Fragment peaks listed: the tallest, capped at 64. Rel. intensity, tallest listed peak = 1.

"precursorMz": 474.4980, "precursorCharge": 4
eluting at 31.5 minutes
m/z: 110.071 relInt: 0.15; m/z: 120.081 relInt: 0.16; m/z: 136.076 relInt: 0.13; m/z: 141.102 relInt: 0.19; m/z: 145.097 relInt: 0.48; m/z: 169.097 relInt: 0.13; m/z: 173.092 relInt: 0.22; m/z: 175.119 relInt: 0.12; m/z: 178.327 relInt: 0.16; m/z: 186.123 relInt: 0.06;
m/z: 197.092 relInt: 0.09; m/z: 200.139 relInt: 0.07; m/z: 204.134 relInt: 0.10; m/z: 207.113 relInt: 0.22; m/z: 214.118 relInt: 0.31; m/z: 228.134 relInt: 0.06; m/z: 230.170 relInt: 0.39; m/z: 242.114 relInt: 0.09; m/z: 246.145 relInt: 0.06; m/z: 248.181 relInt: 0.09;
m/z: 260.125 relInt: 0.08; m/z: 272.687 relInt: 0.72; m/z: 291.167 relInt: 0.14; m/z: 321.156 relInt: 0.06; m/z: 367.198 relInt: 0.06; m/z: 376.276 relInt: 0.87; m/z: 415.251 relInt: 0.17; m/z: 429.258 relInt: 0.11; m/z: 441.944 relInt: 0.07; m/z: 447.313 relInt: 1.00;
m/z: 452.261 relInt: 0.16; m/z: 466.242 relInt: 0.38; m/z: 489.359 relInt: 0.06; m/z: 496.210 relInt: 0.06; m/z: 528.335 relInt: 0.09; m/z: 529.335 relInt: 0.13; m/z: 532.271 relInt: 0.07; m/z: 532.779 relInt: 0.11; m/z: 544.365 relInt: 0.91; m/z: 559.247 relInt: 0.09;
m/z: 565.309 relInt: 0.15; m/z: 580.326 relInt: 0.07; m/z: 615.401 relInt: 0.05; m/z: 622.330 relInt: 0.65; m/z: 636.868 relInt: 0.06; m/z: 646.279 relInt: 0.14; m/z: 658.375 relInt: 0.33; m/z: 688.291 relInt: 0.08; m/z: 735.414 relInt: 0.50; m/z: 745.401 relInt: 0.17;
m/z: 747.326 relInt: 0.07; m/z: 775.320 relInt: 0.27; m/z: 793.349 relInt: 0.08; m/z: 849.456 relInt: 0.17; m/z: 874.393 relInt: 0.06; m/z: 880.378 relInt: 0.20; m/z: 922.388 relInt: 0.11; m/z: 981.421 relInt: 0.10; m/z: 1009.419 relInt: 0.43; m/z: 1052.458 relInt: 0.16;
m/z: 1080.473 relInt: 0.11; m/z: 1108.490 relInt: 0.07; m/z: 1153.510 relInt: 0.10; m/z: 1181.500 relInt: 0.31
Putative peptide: TASFSESRADEVAPAK(+229.16) (prob. 99%)
Mods: a TMT 6/10/11-plex tag on K16; Precursor error: -0.3 ppm; Share of listed intensity explained: 43%; Cleavages seen: 8 of 15; From protein: ATP-citrate synthase (ACLY, P53396); Neutral mass: 1893.963 Da; Residues the ladder does not order: T1-A2, F4-D10
Assigned peaks: immonium F = 120.081, a2 = 145.097, b2 = 173.092, cleaved tag = 230.170, b3-H2O = 242.114, b3 = 260.125, y3++ = 272.687, y1 = 376.276, y2 = 447.313, y3 = 544.365, y4 = 615.401, b10 = 1052.458, a11 = 1153.510, b11 = 1181.500

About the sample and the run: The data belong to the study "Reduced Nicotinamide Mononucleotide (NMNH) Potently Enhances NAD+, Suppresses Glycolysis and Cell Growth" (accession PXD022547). This sample is of Homo sapiens origin. Conditions of this sample: material: cultured cells. Digestion protease: trypsin. These are HCD spectra acquired on Orbitrap Fusion Lumos.